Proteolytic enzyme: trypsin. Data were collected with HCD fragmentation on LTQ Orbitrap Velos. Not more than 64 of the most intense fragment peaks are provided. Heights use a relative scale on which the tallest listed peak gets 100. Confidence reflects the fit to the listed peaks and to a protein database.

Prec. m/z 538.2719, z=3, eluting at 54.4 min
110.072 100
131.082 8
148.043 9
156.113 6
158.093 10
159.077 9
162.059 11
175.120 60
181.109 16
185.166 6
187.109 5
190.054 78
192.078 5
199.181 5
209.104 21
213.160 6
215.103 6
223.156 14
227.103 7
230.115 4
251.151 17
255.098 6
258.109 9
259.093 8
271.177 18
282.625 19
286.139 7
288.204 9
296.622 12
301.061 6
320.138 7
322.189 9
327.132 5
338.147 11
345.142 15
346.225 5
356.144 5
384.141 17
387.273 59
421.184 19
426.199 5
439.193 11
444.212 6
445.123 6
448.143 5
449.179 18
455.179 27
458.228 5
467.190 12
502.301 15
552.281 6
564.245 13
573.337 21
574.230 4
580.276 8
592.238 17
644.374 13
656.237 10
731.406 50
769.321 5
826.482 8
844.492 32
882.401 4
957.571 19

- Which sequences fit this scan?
  (ac)-M(ox)EEAHLLSAADVLR
Reliability: 99%
Also possible: -

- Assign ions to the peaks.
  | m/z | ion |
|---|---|
| 110.072 | imm. H |
| 131.082 | int SA-CO |
| 158.093 | y1-NH3 |
| 159.077 | int SA |
| 162.059 | a1 |
| 175.120 | y1 |
| 181.109 | int AH-CO |
| 185.166 | int VL-CO |
| 187.109 | int DV-CO |
| 190.054 | b1 |
| 209.104 | int AH |
| 213.160 | int VL |
| 215.103 | int DV |
| 223.156 | int HL-CO |
| 230.115 | int SAA |
| 251.151 | int HL |
| 255.098 | b2-CH4SO |
| 258.109 | int AAD |
| 259.093 | int EE |
| 271.177 | y2-NH3 |
| 286.139 | int ADV |
| 288.204 | y2 |
| 320.138 | int EAH-H2O |
| 322.189 | int AHL |
| 338.147 | int EAH |
| 345.142 | int SAAD |
| 384.141 | b3-CH4SO |
| 387.273 | y3 |
| 448.143 | b3 |
| 455.179 | b4-CH4SO |
| 467.190 | int EEAH |
| 502.301 | y4 |
| 573.337 | y5 |
| 592.238 | b5-CH4SO |
| 644.374 | y6 |
| 656.237 | b5 |
| 731.406 | y7 |
| 769.321 | b6 |
| 826.482 | y8-H2O |
| 844.492 | y8 |
| 882.401 | b7 |
| 957.571 | y9 |

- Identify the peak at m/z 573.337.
  m/z 573.337 is y5: the last 5 residues (ADVLR), charge 1+.

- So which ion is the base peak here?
  The ion imm. H accounts for m/z 110.072: the immonium ion of histidine.